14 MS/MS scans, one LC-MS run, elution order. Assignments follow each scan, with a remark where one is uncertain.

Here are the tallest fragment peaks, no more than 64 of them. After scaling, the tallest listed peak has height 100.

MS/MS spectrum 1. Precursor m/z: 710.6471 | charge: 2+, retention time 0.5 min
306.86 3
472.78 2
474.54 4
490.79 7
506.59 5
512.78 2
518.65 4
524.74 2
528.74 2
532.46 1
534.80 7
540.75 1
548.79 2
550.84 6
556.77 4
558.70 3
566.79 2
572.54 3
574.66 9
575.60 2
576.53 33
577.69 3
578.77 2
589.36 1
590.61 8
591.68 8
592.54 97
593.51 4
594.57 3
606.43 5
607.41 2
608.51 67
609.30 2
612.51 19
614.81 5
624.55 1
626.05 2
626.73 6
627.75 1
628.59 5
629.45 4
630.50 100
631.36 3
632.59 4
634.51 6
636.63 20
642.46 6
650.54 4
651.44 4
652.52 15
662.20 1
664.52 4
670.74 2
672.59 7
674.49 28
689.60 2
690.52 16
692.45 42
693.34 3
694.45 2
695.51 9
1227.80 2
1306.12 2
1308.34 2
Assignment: unknown

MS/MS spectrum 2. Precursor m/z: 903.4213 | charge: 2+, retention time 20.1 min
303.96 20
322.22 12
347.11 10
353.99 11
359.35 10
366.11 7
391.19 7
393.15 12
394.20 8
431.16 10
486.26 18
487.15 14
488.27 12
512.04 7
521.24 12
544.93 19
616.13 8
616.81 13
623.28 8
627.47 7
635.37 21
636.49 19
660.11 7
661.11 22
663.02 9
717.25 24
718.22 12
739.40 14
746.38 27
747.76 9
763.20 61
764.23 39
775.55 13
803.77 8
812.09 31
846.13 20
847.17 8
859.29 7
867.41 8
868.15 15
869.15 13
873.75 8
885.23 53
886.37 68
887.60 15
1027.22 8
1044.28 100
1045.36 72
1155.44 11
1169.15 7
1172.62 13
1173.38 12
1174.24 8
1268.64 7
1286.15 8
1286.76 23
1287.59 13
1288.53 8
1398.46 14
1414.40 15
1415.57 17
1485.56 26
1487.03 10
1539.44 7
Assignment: none found

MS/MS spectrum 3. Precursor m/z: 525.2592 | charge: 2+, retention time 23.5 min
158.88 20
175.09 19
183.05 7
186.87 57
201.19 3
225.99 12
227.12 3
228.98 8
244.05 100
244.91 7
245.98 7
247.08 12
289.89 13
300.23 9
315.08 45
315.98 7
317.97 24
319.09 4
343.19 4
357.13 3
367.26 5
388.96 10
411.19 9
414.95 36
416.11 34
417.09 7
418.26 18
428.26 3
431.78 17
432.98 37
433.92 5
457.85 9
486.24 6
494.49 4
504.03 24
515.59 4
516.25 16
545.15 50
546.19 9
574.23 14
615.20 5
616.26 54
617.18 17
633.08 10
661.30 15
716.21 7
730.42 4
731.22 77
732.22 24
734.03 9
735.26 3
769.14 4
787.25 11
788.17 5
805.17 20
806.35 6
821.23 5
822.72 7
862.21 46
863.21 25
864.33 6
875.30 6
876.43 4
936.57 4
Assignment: no confident match

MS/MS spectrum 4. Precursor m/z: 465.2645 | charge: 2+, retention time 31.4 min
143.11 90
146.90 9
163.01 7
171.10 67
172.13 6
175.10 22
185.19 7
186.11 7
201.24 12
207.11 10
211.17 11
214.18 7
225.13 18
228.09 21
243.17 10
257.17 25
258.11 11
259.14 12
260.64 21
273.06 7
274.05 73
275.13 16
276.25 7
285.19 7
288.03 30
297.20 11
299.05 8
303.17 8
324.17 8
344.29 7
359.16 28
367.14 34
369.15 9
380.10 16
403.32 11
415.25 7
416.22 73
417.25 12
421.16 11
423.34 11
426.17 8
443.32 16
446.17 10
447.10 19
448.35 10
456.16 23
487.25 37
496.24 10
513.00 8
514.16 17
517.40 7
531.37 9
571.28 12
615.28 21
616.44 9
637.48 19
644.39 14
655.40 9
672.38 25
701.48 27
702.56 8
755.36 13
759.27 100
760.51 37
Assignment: not identified

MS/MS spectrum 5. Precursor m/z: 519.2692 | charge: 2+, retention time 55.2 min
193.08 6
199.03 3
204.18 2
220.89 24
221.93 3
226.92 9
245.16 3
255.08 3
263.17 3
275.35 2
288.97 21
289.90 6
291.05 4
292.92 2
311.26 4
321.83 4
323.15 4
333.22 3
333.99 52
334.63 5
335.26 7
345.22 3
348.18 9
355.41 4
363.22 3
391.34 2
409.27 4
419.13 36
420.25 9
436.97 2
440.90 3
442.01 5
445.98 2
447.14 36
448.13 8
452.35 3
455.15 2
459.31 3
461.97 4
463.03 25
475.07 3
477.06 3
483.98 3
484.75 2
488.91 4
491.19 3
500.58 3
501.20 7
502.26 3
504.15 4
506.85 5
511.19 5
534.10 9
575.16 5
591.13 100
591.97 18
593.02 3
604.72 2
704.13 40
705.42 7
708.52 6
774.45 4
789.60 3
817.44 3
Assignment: unknown

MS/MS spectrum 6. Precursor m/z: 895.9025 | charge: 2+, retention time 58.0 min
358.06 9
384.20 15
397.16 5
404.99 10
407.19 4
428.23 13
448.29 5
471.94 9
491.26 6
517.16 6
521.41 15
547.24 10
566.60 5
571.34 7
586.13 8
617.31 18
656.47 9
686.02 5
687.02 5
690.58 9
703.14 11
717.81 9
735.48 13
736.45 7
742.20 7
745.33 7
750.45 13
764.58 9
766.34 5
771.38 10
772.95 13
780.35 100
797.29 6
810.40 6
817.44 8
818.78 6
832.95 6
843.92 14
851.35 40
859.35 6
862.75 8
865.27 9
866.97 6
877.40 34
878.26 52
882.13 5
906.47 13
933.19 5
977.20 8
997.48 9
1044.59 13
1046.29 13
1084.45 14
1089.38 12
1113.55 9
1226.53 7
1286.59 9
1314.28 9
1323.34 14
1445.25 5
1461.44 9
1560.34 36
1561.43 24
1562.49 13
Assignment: not identified

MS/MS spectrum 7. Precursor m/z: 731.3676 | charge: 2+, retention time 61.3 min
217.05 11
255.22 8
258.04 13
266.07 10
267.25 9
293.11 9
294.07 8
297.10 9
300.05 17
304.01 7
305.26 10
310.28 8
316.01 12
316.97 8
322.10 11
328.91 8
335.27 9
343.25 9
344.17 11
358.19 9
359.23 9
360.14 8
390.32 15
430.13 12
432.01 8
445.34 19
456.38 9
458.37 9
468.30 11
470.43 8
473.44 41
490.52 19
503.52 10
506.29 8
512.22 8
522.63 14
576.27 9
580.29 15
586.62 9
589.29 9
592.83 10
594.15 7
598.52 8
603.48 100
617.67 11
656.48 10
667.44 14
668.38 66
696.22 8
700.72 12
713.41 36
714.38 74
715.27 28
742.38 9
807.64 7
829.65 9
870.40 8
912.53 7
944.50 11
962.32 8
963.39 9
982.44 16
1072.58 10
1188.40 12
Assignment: no reliable match

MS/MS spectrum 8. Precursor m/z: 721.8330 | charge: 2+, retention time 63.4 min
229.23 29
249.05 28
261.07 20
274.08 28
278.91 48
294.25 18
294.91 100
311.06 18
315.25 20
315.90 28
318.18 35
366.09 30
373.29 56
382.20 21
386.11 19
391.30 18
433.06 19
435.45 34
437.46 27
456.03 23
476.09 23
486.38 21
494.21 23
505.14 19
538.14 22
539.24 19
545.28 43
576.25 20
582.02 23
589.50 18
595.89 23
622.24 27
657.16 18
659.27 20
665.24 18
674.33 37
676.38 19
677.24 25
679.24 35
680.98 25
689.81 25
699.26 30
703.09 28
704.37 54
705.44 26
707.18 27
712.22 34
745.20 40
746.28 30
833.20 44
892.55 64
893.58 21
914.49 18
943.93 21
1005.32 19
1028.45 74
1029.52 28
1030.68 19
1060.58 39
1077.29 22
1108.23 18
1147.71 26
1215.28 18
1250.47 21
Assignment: no peptide assigned

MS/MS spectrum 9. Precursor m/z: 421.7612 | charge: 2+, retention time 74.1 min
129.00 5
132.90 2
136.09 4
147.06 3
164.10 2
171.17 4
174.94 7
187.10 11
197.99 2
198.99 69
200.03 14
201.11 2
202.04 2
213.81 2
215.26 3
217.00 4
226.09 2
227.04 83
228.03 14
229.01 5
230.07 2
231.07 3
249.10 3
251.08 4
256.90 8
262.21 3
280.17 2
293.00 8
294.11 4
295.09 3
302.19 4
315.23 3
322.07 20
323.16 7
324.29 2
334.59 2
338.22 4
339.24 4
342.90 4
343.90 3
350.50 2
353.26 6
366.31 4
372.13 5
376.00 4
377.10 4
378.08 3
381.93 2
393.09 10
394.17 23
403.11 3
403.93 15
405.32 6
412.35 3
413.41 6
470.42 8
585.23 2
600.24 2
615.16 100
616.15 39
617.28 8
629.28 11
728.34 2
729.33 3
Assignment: no reliable match

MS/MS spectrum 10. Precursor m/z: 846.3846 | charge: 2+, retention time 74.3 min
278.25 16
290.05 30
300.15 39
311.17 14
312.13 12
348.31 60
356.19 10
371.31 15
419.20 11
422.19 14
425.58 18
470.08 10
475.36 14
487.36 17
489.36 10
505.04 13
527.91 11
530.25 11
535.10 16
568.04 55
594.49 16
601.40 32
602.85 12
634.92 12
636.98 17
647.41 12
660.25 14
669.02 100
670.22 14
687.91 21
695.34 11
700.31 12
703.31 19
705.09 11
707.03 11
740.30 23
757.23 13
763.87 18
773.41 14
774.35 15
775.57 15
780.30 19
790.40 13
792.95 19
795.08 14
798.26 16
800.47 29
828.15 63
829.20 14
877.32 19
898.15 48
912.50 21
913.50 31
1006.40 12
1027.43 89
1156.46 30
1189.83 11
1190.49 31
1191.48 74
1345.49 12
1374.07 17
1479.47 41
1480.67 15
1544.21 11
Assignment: no reliable match

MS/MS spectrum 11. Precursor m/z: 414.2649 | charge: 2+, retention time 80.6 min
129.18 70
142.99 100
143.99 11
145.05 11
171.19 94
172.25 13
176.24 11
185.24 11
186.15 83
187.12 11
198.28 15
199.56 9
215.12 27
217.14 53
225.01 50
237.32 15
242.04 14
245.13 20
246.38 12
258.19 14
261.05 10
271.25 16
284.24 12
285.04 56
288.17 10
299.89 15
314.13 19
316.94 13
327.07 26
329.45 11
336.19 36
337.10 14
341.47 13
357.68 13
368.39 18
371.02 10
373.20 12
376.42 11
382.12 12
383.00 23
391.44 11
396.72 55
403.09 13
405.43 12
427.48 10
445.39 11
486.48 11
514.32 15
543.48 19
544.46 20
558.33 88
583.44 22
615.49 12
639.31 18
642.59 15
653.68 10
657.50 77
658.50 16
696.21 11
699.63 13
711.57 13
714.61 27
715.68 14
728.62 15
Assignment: unknown

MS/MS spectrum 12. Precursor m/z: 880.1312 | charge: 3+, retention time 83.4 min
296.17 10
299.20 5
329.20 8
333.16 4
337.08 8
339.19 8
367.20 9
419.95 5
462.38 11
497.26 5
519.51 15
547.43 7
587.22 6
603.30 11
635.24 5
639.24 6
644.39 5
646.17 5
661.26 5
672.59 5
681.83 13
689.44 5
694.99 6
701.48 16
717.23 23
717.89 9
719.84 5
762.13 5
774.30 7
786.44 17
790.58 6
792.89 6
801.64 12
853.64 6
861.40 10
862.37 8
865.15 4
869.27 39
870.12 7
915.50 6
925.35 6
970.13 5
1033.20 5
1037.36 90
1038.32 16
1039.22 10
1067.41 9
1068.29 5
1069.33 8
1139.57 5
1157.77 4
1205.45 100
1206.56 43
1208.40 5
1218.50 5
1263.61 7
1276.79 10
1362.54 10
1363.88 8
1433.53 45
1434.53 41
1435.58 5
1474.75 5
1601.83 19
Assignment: none found

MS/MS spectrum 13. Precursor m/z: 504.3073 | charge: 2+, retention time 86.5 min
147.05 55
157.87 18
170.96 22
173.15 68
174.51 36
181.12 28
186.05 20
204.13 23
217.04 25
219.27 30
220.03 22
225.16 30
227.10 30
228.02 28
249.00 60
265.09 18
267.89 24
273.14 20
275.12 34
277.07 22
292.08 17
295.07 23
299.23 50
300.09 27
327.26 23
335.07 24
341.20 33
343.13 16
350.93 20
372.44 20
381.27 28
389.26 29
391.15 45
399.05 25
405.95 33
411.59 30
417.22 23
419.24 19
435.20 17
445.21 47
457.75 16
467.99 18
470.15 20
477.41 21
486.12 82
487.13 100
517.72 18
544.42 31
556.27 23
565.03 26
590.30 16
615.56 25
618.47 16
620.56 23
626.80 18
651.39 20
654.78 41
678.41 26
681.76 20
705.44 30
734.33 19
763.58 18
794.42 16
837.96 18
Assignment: no confident match

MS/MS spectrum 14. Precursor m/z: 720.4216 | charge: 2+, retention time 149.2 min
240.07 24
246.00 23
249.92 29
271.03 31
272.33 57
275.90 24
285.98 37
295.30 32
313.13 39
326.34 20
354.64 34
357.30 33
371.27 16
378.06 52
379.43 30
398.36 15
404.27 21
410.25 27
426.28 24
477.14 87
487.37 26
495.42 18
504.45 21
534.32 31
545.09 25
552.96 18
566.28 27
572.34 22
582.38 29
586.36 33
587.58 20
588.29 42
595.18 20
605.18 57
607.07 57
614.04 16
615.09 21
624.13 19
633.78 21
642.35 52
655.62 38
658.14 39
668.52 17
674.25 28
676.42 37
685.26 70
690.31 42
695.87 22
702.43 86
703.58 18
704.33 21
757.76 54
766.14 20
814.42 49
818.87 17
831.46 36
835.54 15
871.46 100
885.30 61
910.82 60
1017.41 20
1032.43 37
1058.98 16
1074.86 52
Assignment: none found

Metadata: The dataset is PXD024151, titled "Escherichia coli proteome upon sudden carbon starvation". Organism(s): Escherichia coli. The study compares the proteome of Escherichia coli in exponential growth in LB with cells that were suddenly shifted to carbon-free M9 salts for 4 hours. Each condition has two biological replicates, analysed label-free. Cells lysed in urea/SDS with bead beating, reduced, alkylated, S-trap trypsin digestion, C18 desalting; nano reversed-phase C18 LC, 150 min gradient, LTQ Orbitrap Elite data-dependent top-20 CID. Conditions of this sample: material: cells. The sample was digested using trypsin. Note that the data were acquired on LTQ Orbitrap Elite with CID fragmentation. MS2 resolution: low (0.5 m/z tolerance).